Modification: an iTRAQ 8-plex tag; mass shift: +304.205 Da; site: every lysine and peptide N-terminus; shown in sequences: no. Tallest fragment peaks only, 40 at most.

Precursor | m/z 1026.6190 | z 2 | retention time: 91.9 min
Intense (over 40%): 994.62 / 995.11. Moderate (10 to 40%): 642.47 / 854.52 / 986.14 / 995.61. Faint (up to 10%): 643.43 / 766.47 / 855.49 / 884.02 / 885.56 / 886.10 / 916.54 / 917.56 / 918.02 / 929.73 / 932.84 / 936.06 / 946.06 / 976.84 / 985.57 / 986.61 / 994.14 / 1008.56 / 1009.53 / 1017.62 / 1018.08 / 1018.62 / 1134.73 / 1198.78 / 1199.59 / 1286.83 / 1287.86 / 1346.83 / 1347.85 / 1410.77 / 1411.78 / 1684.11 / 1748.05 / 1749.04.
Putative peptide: M[Oxidation]NSIKPDLIQLR
ID confidence: highly likely, 90%
Mods: oxidation on M1
Molecular formula: C76[13C]14H158N24[15N]2O25S
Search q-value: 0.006
Precursor neutral mass: 2051.223 Da
Residues the ladder does not order: M1-I4, P6-D7, L8-R12
Labelled peaks:
m/z 642.47: y5
m/z 854.52: y7
m/z 1410.77: b7
m/z 1198.78: b5
m/z 1748.05: b10-NH3
m/z 855.49: y7+i
m/z 1411.78: b7+i
m/z 1749.04: b10-NH3+i
m/z 1017.62: prec-H2O^2
m/z 643.43: y5+i
m/z 1286.83: y8
m/z 1199.59: b5+i
m/z 1287.86: y8+i
m/z 766.47: b4

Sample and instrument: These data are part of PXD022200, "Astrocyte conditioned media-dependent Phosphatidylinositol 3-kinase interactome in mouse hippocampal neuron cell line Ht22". Taxonomy: Mus musculus. Light formalin crosslinking, p85 PI3K immunoprecipitation, urea denaturation, TCEP/4-vinylpyridine, trypsin digest, iTRAQ 8plex, pooled; C18 pH 2 cleanup plus high-pH RP fractions; 260-min nano-LC C18, Orbitrap Fusion SPS-MS3 reporter quantification. The sample: strain: Ht22; material: cells; extract: PI3K p85 immunoprecipitate; mixed channels: astrocyte conditioned media x3, cell-free media x3, blocking-peptide negative control. The protease used was trypsin. The fragmentation method was CID, and the measurements were made on Orbitrap Fusion. Low-resolution MS/MS; allow 0.5 m/z on fragment masses.